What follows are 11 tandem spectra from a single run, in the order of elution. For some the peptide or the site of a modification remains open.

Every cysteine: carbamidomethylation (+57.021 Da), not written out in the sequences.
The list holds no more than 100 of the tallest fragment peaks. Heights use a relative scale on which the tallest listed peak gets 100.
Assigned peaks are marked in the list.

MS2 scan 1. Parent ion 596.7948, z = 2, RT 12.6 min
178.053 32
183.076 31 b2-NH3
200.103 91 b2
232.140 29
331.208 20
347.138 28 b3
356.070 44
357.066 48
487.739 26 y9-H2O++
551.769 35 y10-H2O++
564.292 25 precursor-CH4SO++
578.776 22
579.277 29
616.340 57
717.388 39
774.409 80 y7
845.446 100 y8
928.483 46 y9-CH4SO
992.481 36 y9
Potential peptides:
#1 AQM(ox)AKAAAEER at M+1, probability 0.80

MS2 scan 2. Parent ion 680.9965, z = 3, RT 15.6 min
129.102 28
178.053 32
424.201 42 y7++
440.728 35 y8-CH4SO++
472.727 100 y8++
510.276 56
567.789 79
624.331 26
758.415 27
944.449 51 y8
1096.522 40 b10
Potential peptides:
#1 HSSIKEEEGVPPADEM(ox)IR at M+1, probability 0.60

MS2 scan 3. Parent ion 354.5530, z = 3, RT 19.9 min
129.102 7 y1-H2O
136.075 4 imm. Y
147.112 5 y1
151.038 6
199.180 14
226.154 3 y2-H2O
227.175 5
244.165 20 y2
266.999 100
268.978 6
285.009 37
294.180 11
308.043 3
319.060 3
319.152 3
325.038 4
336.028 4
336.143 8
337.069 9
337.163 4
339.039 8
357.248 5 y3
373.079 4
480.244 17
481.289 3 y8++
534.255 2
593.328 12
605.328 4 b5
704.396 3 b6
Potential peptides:
#1 VKVDYVIPK at M+1, probability 0.90
Intensity explained: 17%
Residues the ladder does not order: K2-Y5

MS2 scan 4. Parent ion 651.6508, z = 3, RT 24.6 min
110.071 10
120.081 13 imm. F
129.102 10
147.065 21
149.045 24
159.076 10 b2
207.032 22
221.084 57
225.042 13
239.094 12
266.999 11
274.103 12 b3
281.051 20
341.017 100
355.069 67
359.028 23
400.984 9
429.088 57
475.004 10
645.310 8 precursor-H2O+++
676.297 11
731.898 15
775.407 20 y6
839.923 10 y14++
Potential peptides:
#1 TGDGCGLLM(ox)QKPDQFLR at M+1, probability 0.60

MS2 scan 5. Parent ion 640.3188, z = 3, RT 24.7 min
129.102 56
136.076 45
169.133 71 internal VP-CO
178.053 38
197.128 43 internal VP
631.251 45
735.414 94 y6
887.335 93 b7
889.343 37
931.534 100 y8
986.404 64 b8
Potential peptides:
#1 HLCM(ox)AEEVPVQSFVVR at M+2, probability 0.60

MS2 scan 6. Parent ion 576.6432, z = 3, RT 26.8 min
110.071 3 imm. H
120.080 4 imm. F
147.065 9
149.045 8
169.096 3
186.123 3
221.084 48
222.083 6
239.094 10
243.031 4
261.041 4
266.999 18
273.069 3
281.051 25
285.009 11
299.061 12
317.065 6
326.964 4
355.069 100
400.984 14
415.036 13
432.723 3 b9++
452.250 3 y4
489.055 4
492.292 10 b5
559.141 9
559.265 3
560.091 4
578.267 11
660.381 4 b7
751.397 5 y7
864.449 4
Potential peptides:
#1 HVGVVPAM(ox)GIDALSAFK, probability 0.75
#2 HVGVVPAM(ox)GIEGLSAFK, probability 0.05
More than one sequence is compatible with the scan.

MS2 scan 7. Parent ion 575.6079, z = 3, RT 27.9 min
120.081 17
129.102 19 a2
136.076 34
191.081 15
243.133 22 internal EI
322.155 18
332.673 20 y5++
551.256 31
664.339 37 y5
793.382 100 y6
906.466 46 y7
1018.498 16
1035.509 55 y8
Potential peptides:
#1 VGGSATDTEIEMEEKK at M+1, probability 0.90
Intensity explained: 69%
Residues the ladder does not order: V1-T8, M12-K16

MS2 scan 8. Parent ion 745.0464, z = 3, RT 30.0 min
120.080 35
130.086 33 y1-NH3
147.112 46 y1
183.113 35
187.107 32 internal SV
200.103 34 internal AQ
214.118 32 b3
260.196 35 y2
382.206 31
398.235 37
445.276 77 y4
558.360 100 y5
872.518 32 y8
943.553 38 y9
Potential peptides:
#1 VGGLSVVCDDDATAQSVLGQLK at M+1, probability 0.90
Intensity explained: 77%
Residues the ladder does not order: V1-G3, L4-T13, Q15-V17, G19-Q20

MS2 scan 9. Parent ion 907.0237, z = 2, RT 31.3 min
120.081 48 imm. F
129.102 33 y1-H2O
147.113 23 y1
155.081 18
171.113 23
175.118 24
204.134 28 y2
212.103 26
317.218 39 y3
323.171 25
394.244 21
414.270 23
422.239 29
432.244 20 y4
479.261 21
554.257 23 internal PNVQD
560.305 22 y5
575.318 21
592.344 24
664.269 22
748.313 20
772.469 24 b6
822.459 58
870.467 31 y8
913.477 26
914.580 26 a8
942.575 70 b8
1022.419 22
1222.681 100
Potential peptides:
#1 RILFLEGIPNVQDLGK at M+1, probability 0.90
Intensity explained: 43%
Residues the ladder does not order: R1-E6, G7-I8, P9-V11

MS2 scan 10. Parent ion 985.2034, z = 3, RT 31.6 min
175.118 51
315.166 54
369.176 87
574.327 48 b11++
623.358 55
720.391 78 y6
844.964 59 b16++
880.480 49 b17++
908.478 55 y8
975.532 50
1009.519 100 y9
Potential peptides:
#1 LAESHKPLVATLLAEDAALTSTPEAYLK at M+1, probability 0.60

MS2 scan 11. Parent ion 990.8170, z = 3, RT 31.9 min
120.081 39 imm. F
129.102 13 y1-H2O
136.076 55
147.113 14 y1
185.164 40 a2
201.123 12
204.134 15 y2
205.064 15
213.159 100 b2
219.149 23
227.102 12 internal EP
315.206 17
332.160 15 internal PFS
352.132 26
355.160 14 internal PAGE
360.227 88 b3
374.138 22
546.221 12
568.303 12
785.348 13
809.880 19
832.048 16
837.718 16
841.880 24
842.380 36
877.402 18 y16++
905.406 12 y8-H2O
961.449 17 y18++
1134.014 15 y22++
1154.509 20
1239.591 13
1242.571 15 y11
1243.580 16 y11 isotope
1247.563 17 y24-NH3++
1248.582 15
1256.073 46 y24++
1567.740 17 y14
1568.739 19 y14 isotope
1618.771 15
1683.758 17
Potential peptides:
#1 VIFVPFSNGSPAGEPIDFATGFRDEDGK at M+1, probability 0.90
Intensity explained: 58%
Residues the ladder does not order: V1-I2, P5-F6, S7-S10, P11-A12, G13-E14, P15-D17, F18-D26

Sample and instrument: The sample: material: biological traces on historical clothing; extract: SDS-PAGE single band, trypsin digest. Protease: trypsin. The mass spectrometer was Orbitrap Astral.